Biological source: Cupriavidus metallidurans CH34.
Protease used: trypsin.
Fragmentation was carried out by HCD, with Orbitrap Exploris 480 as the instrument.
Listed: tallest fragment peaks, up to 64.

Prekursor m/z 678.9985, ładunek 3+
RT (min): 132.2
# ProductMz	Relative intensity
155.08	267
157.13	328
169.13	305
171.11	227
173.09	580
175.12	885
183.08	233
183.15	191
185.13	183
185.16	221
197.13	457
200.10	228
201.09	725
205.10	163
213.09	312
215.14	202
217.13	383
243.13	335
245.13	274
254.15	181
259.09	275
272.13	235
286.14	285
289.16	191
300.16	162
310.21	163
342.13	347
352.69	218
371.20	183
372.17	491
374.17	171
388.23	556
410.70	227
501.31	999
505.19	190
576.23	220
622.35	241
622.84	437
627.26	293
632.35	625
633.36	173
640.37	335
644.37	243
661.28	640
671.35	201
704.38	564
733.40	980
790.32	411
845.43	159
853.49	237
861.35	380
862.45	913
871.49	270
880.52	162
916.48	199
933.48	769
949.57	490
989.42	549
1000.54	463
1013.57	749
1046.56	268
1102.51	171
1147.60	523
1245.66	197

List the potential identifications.
LGDPDEYAQLAETMIVNR
Confidence: firm, 99%

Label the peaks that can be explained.
501.31  y4
733.40  y6
862.45  y7
175.12  y1
933.48  y8
632.35  y5
388.23  y3
989.42  b9
790.32  b7
861.35  b8
342.13  int(PDE)
627.26  b6
286.14  b3
1046.56  y9
272.13  y2-NH3
171.11  b2
576.23  int(PDEYA)
1245.66  y11
289.16  y2
505.19  int(PDEY)
371.20  y3-NH3
1102.51  b10

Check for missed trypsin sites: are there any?
Missed sites: 0.

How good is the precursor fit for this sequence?
The calculated m/z comes out at 678.9982, for an error of +0.4 ppm.